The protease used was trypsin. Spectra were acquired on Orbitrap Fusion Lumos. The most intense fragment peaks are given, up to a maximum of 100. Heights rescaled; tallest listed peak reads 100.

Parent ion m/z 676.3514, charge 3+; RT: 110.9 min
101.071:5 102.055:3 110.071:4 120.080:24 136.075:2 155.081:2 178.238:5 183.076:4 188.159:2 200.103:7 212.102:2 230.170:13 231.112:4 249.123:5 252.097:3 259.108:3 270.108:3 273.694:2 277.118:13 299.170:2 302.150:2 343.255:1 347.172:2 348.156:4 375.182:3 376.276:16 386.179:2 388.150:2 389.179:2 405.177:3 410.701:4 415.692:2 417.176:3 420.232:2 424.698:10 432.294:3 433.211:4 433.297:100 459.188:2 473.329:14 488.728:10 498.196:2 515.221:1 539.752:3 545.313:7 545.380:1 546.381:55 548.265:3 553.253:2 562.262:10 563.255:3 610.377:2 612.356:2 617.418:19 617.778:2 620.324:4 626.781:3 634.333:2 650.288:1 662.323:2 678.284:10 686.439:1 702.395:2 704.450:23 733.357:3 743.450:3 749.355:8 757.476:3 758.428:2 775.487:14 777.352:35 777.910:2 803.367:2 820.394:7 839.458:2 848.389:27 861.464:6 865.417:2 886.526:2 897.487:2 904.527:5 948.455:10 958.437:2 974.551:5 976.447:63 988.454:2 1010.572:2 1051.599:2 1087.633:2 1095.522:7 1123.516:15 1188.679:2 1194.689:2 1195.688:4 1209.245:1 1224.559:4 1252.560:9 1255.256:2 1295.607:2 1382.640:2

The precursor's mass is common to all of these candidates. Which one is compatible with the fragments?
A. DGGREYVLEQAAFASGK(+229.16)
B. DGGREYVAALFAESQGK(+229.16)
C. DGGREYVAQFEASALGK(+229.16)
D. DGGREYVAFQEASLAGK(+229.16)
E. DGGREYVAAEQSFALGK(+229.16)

C
Matched b and y fragment ions: 7 for A, 9 for B, 22 for C, 17 for D and 12 for E.

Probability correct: 0.99
Peak annotations:
376.28  y1
433.30  y2
546.38  y3
273.69  y3++
617.42  y4
704.45  y5
775.49  y6
904.53  y7
1051.60  y8
386.18  b4
515.22  b5
678.28  b6
777.35  b7
389.18  b7++
848.39  b8
424.70  b8++
976.45  b9
488.73  b9++
1123.52  b10
562.26  b10++
1252.56  b11
626.78  b11++
686.44  y5-H2O
757.48  y6-H2O
886.53  y7-H2O
498.20  b5-NH3
415.69  b8-H2O++
958.44  b9-H2O
553.25  b10-H2O++
617.78  b11-H2O++
650.29  a6
749.36  a7
820.39  a8
948.46  a9
1095.52  a10
1224.56  a11
200.10  AQ internal
249.12  FE-CO internal
259.11  FE-H2O internal
277.12  FE internal
299.17  VAQ internal
347.17  AQF internal
348.16  FEA internal
405.18  QFE internal
101.07  imm. Q
102.06  imm. E
120.08  imm. F
136.08  imm. Y
230.17  intact tag